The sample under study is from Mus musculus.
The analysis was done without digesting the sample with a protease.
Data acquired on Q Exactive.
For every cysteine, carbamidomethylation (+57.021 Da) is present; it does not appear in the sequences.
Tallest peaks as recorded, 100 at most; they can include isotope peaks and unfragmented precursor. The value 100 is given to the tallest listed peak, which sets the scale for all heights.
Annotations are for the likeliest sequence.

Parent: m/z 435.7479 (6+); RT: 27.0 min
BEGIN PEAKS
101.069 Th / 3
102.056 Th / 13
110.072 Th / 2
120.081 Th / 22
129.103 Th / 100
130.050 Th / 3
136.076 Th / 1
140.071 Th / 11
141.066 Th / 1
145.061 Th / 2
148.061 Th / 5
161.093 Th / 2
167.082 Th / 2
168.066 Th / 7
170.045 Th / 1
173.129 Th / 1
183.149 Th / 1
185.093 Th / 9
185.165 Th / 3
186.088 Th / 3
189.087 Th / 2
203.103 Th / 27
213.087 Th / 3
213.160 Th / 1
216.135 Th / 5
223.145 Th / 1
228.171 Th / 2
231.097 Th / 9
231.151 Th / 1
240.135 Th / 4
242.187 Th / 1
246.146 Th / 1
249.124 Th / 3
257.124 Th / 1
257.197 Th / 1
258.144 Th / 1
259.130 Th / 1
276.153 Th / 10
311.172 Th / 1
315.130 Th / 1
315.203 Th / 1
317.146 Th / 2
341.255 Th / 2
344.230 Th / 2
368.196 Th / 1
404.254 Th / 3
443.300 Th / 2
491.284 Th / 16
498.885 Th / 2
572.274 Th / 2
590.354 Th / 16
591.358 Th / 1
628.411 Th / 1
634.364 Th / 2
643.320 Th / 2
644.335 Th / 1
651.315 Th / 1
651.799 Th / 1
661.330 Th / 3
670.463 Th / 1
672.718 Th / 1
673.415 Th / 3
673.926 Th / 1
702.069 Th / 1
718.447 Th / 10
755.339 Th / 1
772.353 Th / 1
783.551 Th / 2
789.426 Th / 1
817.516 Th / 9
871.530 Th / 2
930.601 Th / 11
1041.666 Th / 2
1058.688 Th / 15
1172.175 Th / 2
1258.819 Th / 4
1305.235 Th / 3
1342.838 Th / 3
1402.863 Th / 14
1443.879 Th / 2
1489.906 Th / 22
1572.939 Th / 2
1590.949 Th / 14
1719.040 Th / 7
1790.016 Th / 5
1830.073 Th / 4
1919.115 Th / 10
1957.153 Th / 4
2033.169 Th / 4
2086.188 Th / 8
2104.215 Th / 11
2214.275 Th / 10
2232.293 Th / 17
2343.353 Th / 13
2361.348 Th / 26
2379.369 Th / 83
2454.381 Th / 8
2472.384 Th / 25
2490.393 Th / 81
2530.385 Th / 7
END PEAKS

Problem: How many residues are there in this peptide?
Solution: It has 24 residues.

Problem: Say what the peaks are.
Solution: 102.056 E immonium, 120.081 F immonium, 130.050 y1-H2O, 145.061 int(SG), 148.061 y1, 161.093 int(TS-CO), 185.165 int(IV-CO), 186.088 int(AN), 189.087 int(TS), 203.103 a2, 213.087 b2-H2O, 213.160 int(IV), 216.135 int(SK), 228.171 int(VK), 231.097 b2, 242.187 int(IK), 246.146 y4²⁺, 257.124 int(ANA), 257.197 int(KK), 258.144 y2-H2O, 259.130 y2-NH3, 276.153 y2, 315.130 int(NAE), 315.203 int(KVS), 341.255 int(KIV), 344.230 int(SKK), 404.254 y3, 443.300 int(KVSK), 491.284 y4, 590.354 y5, 591.358 y5 iso1, 702.069 y20³⁺, 718.447 y6, 817.516 y7, 930.601 y8, 1041.666 y9-NH3, 1058.688 y9, 1258.819 y11, 1305.235 prec²⁺, 1402.863 y13, 1489.906 y14, 1572.939 y15-H2O, 1590.949 y15, 1719.040 y16, 1830.073 y17-H2O, 1919.115 y18, 2033.169 y19, 2086.188 y20-H2O, 2104.215 y20, 2214.275 y21-H2O, 2232.293 y21, 2361.348 y22-H2O, 2379.369 y22, 2490.393 y23-H2O

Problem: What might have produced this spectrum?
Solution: TEFKANAEKTSGSSIKIVKVSKKE
Confidence: firm, 99%
Also possible: none found

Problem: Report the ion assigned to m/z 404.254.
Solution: The annotation at m/z 404.254 is y3, which stands for the last 3 residues (KKE), charge 1+.